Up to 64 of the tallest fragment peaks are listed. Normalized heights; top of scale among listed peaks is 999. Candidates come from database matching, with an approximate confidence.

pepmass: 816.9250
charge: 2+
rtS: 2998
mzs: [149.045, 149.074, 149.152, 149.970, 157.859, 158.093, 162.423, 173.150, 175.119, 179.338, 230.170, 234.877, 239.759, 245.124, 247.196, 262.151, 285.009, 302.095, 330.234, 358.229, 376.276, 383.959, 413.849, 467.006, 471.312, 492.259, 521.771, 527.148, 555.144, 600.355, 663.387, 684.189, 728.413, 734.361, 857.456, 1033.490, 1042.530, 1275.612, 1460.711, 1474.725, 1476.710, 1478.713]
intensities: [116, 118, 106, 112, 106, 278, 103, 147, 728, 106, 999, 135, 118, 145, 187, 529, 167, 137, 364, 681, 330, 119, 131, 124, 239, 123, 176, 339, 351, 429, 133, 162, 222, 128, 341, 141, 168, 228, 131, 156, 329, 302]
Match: [TMT6plex]-QLEQENASLESR
ID confidence: very high
Modifications: a TMT 6/10/11-plex tag on the N-terminus | Elemental formula: C64[13C]4H114N19[15N]O26
Identified fragments:
* 158.093 = y1-17
* 175.119 = y1
* 230.170 = intact tag
* 245.124 = y2-17
* 262.151 = y2
* 330.234 = a1
* 358.229 = b1
* 471.312 = b2
* 600.355 = b3
* 728.413 = b4
* 857.456 = b5
* 1033.490 = y9
* 1042.530 = b7
* 1275.612 = y11

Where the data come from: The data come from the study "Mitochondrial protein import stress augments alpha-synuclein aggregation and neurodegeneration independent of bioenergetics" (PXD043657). Biological source: Mus musculus. The sample: material: spinal cord, Triton X-100 insoluble fraction; extract: 0.5% Triton X-100 insoluble fraction. Protein cleavage by trypsin. What were the spectra measured on? Orbitrap Fusion Lumos.